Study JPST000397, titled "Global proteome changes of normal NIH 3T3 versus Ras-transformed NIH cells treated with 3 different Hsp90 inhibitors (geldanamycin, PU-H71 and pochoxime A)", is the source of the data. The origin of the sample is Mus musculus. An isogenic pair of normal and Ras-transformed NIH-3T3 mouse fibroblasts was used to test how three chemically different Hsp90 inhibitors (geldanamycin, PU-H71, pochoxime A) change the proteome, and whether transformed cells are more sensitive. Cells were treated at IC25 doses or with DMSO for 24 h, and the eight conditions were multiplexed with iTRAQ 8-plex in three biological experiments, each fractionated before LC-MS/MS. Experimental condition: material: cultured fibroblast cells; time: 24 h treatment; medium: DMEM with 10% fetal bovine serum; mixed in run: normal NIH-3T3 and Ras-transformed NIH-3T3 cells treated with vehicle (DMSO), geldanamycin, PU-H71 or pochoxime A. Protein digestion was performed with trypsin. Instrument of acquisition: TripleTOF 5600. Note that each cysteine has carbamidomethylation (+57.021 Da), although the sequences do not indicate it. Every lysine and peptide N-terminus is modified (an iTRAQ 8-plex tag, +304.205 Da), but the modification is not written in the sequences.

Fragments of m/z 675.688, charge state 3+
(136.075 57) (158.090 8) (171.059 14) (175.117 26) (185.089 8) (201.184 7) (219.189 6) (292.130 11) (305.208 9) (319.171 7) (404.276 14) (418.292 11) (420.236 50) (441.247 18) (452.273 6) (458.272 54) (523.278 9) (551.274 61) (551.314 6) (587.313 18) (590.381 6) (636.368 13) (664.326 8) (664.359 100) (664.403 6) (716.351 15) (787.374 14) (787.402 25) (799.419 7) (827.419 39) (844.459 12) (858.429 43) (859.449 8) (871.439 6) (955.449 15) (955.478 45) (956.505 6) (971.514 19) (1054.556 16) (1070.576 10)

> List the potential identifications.
DMLYQVLAAEEPSVR - high

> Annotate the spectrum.
664.359 (b3); 551.274 (b2); 136.075 (Imm-Y); 458.272 (y4); 420.236 (b1); 955.478 (b5); 858.429 (y8); 827.419 (b4); 175.117 (y1); 787.402 (y7); 971.514 (y9); 441.247 (y4-17); 587.313 (y5); 1054.556 (b6); 716.351 (y6); 636.368 (a3); 1070.576 (y10); 523.278 (a2); 305.208 (cleaved tag); 158.090 (y1-17); 185.089 (internal PS)

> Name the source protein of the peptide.
Sepiapterin reductase (Spr, Q64105), residues 179 to 193.

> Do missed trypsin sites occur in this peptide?
The peptide contains none.

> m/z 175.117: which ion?
The ion at m/z 175.117 is y1, corresponding to the last residue (R), charge 1+.

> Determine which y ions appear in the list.
y1, y4, y5, y6, y7, y8, y9 and y10.